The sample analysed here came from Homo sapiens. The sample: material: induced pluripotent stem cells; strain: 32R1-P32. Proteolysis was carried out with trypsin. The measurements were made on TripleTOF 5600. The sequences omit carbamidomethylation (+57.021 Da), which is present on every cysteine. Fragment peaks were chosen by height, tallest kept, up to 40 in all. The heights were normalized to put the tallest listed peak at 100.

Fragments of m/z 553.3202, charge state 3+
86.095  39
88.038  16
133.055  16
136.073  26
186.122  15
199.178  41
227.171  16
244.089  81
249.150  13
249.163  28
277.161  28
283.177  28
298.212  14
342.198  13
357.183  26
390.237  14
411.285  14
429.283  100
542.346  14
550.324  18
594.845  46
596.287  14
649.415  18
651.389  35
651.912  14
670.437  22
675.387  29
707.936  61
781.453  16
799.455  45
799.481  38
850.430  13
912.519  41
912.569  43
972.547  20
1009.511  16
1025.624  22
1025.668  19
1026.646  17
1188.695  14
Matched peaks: {"429.28": "y(4)", "670.44": "y(6) +QL", "799.46": "y(7) +E", "912.57": "y(8) +L", "1025.62": "y(9) +L", "1188.70": "y(10) +Y", "594.85": "y(10)++", "651.39": "y(11)++ +I", "707.94": "y(12)++ +L", "244.09": "b(2) +DQ", "357.18": "b(3) +L", "781.45": "y(7)-H2O", "88.04": "a(1)", "186.12": "internal GK", "283.18": "internal PGK", "390.24": "internal LIY", "86.10": "immonium L/I"}
Rank 1: DQLIYLLEQLPGKK
Reliability: very high, 99%
Next best: none
Modifications: none
Calculated monoisotopic mass: 1656.9451 Da
Matched intensity: 57%
Cleavages seen: 8 of 13
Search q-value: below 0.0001